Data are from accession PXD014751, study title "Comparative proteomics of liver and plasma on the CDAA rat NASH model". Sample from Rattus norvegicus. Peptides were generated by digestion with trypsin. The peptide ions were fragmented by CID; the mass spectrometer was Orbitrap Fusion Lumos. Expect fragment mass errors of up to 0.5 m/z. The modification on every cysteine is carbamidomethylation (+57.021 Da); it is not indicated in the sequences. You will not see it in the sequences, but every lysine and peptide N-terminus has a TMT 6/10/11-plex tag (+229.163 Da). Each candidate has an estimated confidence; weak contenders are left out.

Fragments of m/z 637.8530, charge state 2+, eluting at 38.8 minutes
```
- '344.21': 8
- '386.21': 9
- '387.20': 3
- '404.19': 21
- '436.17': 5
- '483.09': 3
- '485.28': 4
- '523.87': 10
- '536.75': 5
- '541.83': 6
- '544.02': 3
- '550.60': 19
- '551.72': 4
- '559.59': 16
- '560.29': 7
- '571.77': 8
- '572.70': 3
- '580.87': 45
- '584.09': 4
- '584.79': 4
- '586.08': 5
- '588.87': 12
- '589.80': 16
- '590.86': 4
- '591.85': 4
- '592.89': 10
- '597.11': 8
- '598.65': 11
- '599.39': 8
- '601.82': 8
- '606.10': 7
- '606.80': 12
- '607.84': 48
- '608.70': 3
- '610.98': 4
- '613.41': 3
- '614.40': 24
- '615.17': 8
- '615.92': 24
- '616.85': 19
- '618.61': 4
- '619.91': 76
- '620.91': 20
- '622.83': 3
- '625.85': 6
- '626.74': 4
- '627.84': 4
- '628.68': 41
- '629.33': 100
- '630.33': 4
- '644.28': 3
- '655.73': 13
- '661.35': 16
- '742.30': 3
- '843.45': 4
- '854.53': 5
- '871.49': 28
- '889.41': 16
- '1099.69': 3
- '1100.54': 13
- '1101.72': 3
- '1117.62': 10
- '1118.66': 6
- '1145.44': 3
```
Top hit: RVEQETQR
ID confidence: 98%
PTMs: only the fixed ones
Molecular formula: C49[13C]4H92N17[15N]O18
Calculated mass: 1273.6942 Da
Explained intensity: 23%
Bonds covered: 6 of 7
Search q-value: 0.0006
Neutral mass: 1273.691 Da
Order taken from the database: T6-Q7
Ion assignments:
```
- '344.21': 8 unknown
- '386.21': 9 b1
- '387.20': 3 unknown
- '404.19': 21 y3
- '436.17': 5 unknown
- '483.09': 3 unknown
- '485.28': 4 b2
- '523.87': 10 unknown
- '536.75': 5 unknown
- '541.83': 6 unknown
- '544.02': 3 unknown
- '550.60': 19 unknown
- '551.72': 4 unknown
- '559.59': 16 unknown
- '560.29': 7 unknown
- '571.77': 8 unknown
- '572.70': 3 unknown
- '580.87': 45 unknown
- '584.09': 4 unknown
- '584.79': 4 unknown
- '586.08': 5 unknown
- '588.87': 12 unknown
- '589.80': 16 unknown
- '590.86': 4 unknown
- '591.85': 4 unknown
- '592.89': 10 unknown
- '597.11': 8 unknown
- '598.65': 11 unknown
- '599.39': 8 unknown
- '601.82': 8 unknown
- '606.10': 7 unknown
- '606.80': 12 unknown
- '607.84': 48 unknown
- '608.70': 3 unknown
- '610.98': 4 unknown
- '613.41': 3 unknown
- '614.40': 24 b3
- '615.17': 8 unknown
- '615.92': 24 unknown
- '616.85': 19 unknown
- '618.61': 4 unknown
- '619.91': 76 unknown
- '620.91': 20 unknown
- '622.83': 3 unknown
- '625.85': 6 unknown
- '626.74': 4 unknown
- '627.84': 4 unknown
- '628.68': 41 p-H2O 2+
- '629.33': 100 unknown
- '630.33': 4 unknown
- '644.28': 3 y5-NH3
- '655.73': 13 unknown
- '661.35': 16 y5
- '742.30': 3 b4
- '843.45': 4 a5
- '854.53': 5 b5-NH3
- '871.49': 28 b5
- '889.41': 16 y7
- '1099.69': 3 unknown
- '1100.54': 13 b7
- '1101.72': 3 b7 13C
- '1117.62': 10 unknown
- '1118.66': 6 unknown
- '1145.44': 3 unknown
```